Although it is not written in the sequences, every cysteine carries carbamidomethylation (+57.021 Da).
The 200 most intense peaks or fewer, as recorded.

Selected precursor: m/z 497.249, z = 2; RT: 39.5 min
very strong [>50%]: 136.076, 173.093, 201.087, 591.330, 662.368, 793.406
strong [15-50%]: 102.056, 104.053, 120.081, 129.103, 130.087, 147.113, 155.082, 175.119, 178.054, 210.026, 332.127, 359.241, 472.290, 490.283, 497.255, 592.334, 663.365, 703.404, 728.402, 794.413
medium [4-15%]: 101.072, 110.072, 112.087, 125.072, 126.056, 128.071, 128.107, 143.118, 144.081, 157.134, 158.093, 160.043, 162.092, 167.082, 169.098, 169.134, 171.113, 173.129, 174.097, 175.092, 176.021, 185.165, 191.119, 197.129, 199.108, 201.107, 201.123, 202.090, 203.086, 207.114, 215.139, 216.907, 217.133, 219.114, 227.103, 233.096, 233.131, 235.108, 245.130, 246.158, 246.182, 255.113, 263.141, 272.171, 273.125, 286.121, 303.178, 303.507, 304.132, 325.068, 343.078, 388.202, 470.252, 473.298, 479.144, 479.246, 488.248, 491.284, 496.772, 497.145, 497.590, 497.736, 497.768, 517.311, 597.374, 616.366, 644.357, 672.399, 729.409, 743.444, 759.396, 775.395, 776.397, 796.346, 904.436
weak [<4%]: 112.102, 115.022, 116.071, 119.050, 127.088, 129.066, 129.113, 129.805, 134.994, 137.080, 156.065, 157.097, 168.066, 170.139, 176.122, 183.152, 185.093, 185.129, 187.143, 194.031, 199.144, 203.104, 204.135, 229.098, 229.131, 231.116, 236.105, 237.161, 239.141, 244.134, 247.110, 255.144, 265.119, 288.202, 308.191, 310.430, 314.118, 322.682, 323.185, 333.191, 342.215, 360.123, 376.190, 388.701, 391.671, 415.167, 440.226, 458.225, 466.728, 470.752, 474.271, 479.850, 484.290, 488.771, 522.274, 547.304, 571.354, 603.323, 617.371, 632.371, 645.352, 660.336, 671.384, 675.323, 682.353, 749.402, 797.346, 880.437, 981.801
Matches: {"AEMATMIAR": "very strong"}
Formula: C40H72N12O13S2
Intensity explained: 47%
Cleavages seen: 7 of 8
Residues the ladder does not order: A1-E2
Fragment ions: 793.406 y7, 201.087 b2, 173.093 a2, 662.368 y6, 591.330 y5, 175.119 y1, 794.413 y7 iso1, 104.053 immonium M, 102.056 immonium E, 490.283 y4, 332.127 b3, 592.334 y5 iso1, 359.241 y3, 203.086 int(MA), 175.092 int(MA-CO), 246.158 y2, 202.090 b2 iso1, 775.395 y7-H2O, 644.357 y6-H2O, 304.132 a3, 388.202 y7-H2O++, 233.096 int(TM), 157.134 int(IA-CO), 112.087 immonium R-NH3, 158.093 y1-NH3, 174.097 a2 iso1, 491.284 y4 iso1, 904.436 y8-H2O, 388.701 y7-H2O++ iso1, 229.131 y2-NH3, 176.122 y1 iso1, 129.113 immonium R, 314.118 b3-H2O, 322.682 y6-H2O++, 342.215 y3-NH3, 185.129 int(IA)

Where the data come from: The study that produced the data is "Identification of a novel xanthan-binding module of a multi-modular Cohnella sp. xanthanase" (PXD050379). Taxon: Cohnella sp. Conditions of this sample: strain: 56 VKM B-36720; genome: JAZDQE000000000; material: culture supernatant (secretome); extract: in-gel tryptic digest. The enzyme used for digestion was trypsin. The instrument was Q Exactive HF, and the fragmentation method was HCD.